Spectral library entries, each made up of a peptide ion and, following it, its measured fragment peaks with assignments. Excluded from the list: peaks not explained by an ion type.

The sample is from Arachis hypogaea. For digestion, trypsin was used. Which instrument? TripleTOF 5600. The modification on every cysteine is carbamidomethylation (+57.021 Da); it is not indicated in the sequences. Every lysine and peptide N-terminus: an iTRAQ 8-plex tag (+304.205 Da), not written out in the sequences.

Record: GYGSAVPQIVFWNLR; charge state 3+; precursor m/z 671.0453
136.075 100 imm. Y
159.089 48 imm. W
175.117 83 y1
339.204 29 int PQI
362.235 77 b1
582.322 47 b3
651.334 65 b4-H2O
669.359 79 b4
722.380 30 b5-H2O
735.395 30 y5
740.399 78 b5
811.468 46 a6
834.481 83 y6
839.473 60 b6
947.551 44 y7
1058.597 30 y8-NH3
Chance of being right: 0.99

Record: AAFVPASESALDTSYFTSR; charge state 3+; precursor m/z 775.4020
175.117 29 y1
363.200 23 y3
447.291 60 b2
510.269 27 y4
566.366 52 a3
594.359 78 b3
693.416 100 b4
861.426 48 y7
861.516 29 b6
939.457 37 y17++
976.440 42 y8
1089.512 16 y9
1247.582 19 y11
Chance of being right: 0.99

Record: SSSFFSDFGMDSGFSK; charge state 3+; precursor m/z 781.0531
104.051 25 imm. M
392.245 33 b1
451.323 91 y1
479.278 19 b2
538.349 100 y2
566.319 35 b3
685.384 19 a4
685.418 45 y3
695.367 43 b4-H2O
713.373 49 b4
742.438 46 y4
860.449 39 b5
944.486 23 y6
947.474 27 b6
1062.491 62 b7
1266.570 24 b9
Chance of being right: 0.99

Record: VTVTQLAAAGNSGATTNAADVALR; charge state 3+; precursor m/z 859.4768
305.211 33 intact tag
359.243 25 y3
404.280 72 b1
458.308 83 y4
505.321 25 b2
573.340 43 y5
586.398 22 b3-H2O
604.408 60 b3
644.382 35 y6
687.427 23 b4-H2O
705.457 27 b4
815.480 25 b5-H2O
833.496 100 b5
946.575 27 b6
1017.624 48 b7
1031.544 43 y10
1159.608 51 y12
1417.708 45 y15
Chance of being right: 0.99